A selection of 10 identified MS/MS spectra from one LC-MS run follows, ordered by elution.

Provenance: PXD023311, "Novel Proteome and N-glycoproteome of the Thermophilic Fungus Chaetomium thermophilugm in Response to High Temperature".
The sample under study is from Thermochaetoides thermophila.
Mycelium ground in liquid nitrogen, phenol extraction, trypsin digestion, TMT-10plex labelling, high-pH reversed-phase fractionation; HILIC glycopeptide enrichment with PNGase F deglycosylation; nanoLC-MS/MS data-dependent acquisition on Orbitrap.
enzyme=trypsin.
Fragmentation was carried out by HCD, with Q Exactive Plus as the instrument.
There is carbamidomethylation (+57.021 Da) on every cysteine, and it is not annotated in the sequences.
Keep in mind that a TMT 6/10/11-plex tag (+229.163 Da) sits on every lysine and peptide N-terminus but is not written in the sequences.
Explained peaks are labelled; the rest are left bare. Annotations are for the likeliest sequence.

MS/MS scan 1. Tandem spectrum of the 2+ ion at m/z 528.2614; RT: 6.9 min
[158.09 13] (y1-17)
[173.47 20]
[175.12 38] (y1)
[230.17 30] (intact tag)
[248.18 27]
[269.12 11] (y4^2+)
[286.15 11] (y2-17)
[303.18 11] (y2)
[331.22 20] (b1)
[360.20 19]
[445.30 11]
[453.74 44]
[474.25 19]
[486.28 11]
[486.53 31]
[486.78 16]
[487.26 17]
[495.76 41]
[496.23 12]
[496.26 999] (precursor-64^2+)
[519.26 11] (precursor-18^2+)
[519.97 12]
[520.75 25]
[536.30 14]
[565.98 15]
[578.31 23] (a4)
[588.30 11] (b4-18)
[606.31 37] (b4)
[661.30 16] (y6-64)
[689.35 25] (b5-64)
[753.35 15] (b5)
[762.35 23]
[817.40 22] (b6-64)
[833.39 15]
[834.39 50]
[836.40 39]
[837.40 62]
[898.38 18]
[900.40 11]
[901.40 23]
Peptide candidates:
* TMGSM(ox)QR, probability 0.90
Modified residues: oxidation on M5
Share of listed intensity explained: 69%
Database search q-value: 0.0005
From protein: NADH-ubiquinone oxidoreductase chain 1 (CTHT_m000470, G1DJA6)

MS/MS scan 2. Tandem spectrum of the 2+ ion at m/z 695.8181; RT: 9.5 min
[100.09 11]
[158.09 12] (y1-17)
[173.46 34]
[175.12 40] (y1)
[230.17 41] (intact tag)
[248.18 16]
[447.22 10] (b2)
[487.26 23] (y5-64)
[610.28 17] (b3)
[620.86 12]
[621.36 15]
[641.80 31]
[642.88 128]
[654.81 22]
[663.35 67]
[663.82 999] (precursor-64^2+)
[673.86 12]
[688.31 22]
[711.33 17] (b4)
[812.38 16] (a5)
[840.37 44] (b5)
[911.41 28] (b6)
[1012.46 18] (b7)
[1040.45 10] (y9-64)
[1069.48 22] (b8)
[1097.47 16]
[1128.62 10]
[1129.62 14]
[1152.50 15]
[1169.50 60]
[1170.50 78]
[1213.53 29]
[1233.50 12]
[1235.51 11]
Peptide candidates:
* GCYTEATGM(ox)R, probability 0.90
Modified residues: oxidation on M9
Share of listed intensity explained: 68%
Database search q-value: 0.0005
From protein: Uncharacterized protein (CTHT_0065420, G0SG85)

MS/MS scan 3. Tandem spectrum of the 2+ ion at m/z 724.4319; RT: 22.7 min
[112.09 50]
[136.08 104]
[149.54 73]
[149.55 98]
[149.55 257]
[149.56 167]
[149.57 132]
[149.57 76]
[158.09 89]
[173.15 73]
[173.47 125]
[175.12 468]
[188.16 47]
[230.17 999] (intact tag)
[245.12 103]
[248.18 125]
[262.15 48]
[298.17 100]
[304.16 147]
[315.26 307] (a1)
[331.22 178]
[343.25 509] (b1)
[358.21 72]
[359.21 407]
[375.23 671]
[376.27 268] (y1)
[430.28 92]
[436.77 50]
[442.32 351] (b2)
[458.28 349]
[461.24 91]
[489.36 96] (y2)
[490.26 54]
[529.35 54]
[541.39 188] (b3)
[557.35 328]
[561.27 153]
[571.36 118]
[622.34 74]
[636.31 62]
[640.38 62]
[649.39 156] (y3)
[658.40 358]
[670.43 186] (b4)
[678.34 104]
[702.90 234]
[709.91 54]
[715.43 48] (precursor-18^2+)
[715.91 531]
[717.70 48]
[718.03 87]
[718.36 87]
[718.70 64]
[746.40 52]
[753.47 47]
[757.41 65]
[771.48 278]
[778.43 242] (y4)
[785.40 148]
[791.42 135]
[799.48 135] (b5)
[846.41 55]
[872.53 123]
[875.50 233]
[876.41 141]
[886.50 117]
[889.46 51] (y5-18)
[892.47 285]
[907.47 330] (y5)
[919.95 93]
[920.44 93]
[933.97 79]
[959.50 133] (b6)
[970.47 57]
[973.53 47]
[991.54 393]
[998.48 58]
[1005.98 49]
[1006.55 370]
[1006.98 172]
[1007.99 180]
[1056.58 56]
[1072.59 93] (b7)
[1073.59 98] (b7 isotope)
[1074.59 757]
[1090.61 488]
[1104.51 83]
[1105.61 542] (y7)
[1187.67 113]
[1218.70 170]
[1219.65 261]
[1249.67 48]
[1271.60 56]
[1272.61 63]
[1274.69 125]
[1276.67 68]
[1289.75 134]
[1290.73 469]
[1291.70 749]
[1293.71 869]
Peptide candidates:
* IVVEECLK, probability 0.99
Modified residues: only the fixed ones
Share of listed intensity explained: 25%
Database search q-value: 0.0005
From protein: Acyl-CoA dehydrogenase-like protein (CTHT_0063350, G0SED4)
Looks chimeric with: EVVTLTSDLSR/2 at m/z 724.91, with y1 175.12, y2 262.15, y3 375.23, b2 458.28, y4 490.26, b3 557.35, b4 658.40, y6 678.34, b5 771.48, y7 791.42, b6 872.53, y8 892.47, y9 991.54, b8 1074.59, y10 1090.61, b9 1187.67, b10 1274.69

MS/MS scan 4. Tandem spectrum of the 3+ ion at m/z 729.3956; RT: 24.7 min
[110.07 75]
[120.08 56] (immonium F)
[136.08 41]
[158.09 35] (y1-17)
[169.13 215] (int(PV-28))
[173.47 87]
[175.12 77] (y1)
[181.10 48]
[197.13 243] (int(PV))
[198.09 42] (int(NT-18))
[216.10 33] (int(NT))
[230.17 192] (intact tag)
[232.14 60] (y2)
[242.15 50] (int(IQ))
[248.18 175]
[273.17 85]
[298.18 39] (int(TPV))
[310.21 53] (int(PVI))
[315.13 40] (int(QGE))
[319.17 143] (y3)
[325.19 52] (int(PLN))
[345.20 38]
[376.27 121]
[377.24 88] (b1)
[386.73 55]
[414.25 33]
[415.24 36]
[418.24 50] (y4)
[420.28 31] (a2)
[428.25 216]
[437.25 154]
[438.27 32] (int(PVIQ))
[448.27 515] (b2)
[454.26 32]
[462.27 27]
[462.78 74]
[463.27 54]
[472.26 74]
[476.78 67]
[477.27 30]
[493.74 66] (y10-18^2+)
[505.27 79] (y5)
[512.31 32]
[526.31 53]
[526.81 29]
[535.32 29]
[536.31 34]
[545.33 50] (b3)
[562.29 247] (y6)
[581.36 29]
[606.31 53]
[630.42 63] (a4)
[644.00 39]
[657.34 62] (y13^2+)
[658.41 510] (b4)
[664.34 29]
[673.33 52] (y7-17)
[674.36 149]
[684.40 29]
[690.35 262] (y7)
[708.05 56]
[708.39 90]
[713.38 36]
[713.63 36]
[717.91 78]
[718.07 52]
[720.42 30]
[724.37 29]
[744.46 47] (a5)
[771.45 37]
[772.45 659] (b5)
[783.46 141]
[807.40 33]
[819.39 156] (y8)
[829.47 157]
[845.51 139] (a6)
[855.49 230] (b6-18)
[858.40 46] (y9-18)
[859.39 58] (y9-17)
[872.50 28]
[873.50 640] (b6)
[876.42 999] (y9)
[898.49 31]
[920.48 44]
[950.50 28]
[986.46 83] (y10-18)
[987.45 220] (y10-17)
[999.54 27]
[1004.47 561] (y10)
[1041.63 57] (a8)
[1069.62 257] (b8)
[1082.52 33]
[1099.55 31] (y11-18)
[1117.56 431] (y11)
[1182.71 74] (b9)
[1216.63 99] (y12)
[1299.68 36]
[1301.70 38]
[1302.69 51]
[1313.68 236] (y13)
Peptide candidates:
* FAPLNTPVIQGEQGSVSGR, probability 0.99
Modified residues: only the fixed ones
Share of listed intensity explained: 73%
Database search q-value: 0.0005
From protein: U3 small nucleolar RNA-associated protein 13 C-terminal domain-containing protein (CTHT_0065530, G0SG95)

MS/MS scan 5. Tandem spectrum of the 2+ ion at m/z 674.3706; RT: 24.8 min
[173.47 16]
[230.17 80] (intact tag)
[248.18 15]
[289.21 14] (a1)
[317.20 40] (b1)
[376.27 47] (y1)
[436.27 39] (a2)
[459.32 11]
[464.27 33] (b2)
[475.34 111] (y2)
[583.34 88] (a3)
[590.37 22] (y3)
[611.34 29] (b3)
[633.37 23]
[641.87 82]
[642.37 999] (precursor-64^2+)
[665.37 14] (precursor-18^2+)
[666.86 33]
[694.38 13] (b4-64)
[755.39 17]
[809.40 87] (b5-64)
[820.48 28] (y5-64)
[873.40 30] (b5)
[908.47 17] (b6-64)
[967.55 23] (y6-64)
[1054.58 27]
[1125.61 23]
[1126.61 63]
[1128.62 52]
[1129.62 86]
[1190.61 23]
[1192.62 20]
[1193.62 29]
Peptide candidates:
* SFFM(ox)DVK, probability 0.99
Modified residues: oxidation on M4
Share of listed intensity explained: 77%
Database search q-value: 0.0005
From protein: Ribosomal protein s27-like protein (CTHT_0014630, G0S1S4)

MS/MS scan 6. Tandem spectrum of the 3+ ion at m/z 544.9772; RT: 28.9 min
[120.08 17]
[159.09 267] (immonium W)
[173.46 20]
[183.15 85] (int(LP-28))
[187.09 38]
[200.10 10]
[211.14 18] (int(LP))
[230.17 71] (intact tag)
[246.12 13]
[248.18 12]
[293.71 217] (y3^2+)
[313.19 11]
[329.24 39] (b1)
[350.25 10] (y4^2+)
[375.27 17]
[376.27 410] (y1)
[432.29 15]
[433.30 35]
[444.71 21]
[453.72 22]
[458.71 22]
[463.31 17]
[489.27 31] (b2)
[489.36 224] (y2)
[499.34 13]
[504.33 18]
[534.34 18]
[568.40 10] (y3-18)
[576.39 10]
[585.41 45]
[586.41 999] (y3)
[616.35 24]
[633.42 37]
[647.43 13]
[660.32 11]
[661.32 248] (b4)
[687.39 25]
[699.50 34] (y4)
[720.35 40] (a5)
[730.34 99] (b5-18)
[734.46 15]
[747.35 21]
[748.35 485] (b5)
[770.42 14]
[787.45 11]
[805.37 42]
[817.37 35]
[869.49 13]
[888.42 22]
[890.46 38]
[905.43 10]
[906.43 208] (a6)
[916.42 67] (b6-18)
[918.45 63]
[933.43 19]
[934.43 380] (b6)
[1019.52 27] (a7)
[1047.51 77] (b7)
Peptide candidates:
* VCGDSWLPIK, probability 0.99
Modified residues: only the fixed ones
Share of listed intensity explained: 84%
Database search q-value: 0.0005
From protein: Reductase-like protein (CTHT_0035900, G0S725)

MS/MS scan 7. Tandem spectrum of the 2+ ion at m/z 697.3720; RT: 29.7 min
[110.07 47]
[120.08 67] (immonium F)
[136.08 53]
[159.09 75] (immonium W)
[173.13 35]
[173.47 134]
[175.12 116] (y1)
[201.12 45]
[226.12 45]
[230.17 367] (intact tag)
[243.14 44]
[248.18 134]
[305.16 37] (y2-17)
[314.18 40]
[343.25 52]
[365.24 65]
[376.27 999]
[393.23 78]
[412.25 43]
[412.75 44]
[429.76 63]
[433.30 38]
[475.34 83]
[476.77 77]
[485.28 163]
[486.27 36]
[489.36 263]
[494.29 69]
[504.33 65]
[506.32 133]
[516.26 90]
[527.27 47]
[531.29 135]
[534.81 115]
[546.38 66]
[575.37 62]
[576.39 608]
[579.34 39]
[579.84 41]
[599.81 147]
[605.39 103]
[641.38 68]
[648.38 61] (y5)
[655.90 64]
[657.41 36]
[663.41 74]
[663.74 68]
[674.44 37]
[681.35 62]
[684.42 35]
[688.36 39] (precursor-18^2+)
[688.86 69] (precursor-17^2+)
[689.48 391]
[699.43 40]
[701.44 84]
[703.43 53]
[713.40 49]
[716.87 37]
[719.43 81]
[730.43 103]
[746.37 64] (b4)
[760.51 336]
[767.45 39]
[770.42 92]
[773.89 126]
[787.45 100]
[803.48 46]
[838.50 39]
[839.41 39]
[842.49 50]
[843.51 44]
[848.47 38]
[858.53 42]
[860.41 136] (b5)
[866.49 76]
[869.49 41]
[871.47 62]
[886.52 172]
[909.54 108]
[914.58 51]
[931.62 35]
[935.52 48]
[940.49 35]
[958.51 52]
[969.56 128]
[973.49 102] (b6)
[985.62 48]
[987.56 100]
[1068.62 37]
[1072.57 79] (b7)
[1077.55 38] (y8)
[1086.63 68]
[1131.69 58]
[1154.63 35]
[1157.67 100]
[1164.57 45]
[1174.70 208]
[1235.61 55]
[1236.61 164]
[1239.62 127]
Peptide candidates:
* SNWENLVFR, probability 0.90
Modified residues: only the fixed ones
Share of listed intensity explained: 13%
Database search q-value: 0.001
From protein: Putative chromatin binding protein (CTHT_0070100, G0SHI1)
Looks chimeric with: LDLQGDSLTLEQAVK/3 at m/z 696.74, with y1 376.27, y2 475.34, y3 546.38, y4 674.44, b4 699.43, y5 803.48, b6 871.47, b7 958.51

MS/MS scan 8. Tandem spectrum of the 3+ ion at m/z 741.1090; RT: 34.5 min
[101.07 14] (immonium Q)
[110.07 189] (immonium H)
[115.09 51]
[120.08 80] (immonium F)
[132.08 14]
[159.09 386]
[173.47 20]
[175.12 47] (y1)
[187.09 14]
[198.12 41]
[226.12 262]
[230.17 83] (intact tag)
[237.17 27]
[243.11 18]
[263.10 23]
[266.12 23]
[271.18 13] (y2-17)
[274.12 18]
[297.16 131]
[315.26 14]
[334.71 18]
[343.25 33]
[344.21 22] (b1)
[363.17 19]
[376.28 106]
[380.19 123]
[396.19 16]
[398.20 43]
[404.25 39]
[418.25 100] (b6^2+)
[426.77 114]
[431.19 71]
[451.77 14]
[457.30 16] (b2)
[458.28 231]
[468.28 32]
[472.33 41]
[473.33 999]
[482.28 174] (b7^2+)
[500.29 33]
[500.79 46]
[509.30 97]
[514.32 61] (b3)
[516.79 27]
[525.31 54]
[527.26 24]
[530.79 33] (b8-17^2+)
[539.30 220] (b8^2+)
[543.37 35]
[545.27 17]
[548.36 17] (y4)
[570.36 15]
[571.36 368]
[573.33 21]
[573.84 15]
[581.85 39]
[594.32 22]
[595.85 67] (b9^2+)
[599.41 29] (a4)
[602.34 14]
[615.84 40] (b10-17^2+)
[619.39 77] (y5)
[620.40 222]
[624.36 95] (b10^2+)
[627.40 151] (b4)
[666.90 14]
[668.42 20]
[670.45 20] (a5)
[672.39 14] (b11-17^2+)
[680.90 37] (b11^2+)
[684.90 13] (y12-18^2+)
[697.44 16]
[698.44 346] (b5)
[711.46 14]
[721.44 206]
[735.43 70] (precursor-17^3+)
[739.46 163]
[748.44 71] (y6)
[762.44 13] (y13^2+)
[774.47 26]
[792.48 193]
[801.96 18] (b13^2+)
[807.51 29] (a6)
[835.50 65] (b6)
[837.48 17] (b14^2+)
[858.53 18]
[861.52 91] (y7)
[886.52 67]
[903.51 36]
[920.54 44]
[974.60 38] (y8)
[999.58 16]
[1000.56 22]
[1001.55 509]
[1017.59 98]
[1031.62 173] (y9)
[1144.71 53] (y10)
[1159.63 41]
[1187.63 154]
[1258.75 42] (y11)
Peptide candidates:
* NLGLAHQNLGLLEAFILR, probability 0.90
Modified residues: only the fixed ones
Share of listed intensity explained: 32%
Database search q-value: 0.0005
From protein: Aminotransferase-like protein (CTHT_0055130, G0SBX4)

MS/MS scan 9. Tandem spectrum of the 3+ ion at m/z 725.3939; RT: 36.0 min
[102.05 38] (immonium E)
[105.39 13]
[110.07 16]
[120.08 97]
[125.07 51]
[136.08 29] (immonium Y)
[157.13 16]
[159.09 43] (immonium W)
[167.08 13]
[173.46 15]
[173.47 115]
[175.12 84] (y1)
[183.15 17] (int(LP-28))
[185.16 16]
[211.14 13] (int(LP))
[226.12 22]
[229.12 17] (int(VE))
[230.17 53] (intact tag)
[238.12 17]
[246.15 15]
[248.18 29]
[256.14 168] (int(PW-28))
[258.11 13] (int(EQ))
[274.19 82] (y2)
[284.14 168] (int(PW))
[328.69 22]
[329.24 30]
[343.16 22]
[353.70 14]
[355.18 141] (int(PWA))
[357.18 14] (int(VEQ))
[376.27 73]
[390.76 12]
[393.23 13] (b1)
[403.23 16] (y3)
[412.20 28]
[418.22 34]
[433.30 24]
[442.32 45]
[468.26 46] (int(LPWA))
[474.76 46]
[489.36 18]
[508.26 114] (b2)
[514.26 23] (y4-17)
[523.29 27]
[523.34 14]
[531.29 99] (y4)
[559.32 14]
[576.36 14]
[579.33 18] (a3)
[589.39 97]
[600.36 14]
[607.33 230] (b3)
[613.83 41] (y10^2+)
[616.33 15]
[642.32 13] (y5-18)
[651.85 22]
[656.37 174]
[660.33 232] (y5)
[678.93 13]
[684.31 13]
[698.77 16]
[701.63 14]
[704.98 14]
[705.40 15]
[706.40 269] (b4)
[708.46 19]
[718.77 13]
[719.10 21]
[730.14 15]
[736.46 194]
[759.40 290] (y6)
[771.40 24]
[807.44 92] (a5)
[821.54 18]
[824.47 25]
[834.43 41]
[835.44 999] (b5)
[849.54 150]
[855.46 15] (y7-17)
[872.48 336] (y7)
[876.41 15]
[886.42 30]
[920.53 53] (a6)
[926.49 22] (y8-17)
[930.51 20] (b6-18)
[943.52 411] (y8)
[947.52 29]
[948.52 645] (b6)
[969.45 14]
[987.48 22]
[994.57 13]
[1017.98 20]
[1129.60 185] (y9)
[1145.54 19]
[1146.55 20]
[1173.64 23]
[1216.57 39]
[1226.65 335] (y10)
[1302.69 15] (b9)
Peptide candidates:
* YDVVELPWALVEQEVR, probability 0.99
Modified residues: only the fixed ones
Share of listed intensity explained: 73%
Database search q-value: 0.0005
From protein: Rubisco LSMT substrate-binding domain-containing protein (CTHT_0050300, G0SCV0)

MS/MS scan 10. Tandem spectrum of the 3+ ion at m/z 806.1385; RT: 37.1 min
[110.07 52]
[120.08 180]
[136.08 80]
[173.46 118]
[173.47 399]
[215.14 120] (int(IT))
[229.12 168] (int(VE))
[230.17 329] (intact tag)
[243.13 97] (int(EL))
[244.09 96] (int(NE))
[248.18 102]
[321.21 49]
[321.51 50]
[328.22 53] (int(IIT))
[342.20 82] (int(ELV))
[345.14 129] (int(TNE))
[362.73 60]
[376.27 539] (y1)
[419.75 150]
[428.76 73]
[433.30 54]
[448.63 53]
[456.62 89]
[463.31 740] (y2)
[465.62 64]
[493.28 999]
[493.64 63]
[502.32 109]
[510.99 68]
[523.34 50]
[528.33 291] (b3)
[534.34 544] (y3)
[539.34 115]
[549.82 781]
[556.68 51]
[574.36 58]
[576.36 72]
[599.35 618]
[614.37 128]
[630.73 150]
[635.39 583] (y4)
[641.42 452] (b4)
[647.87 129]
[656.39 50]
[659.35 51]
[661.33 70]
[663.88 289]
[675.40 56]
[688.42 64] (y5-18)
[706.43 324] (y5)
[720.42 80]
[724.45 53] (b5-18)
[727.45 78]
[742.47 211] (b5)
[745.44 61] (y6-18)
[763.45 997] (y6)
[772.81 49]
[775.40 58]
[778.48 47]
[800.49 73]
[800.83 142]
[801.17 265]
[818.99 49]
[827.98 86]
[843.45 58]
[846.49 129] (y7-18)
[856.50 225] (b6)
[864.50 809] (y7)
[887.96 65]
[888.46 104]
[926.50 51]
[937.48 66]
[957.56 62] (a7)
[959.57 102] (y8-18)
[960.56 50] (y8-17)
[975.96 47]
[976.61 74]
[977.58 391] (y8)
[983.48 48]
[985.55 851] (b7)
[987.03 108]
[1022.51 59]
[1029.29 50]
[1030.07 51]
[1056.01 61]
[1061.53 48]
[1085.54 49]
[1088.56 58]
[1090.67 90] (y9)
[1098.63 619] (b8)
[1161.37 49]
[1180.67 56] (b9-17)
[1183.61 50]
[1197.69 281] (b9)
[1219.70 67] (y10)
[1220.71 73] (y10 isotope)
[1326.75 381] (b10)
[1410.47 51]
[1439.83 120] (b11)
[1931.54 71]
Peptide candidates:
* QAVITNELVEIITGATASK, probability 0.99
Modified residues: only the fixed ones
Share of listed intensity explained: 57%
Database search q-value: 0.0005
From protein: ATP synthase subunit gamma (CTHT_0057740, G0SCM3)